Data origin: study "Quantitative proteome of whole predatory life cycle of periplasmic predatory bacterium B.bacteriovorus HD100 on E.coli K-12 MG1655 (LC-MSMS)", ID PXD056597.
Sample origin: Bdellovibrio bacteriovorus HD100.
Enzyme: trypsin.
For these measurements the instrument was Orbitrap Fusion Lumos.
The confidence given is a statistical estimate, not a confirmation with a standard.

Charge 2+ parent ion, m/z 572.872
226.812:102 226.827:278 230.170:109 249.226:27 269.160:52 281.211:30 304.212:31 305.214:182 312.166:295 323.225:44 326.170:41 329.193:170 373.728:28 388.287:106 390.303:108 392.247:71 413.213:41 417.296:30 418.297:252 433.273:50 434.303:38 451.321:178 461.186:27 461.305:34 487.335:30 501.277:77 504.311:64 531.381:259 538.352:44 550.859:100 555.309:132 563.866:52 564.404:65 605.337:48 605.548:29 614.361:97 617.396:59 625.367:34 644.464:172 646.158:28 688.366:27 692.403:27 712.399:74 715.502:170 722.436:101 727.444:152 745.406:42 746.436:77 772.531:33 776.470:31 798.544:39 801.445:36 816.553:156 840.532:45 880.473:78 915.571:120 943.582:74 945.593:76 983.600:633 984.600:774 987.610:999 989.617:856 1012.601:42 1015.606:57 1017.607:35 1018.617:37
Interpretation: [TMTpro]-LIIATPGR (toss-up) / [TMTpro]-ILIATPGR (toss-up) / [TMTpro]-ILLATPGR (long shot)
The I/L forms fit the peaks equally well.
Interpreted peaks under the best match:
m/z 329.193: y3
m/z 501.277: y5
m/z 614.361: y6
m/z 727.444: y7
m/z 418.297: b1
m/z 531.381: b2
m/z 644.464: b3
m/z 715.502: b4
m/z 816.553: b5
m/z 312.166: y3-17
m/z 413.213: y4-17
m/z 798.544: b5-18
m/z 390.303: a1
m/z 563.866: prec-18^2
m/z 305.214: cleaved tag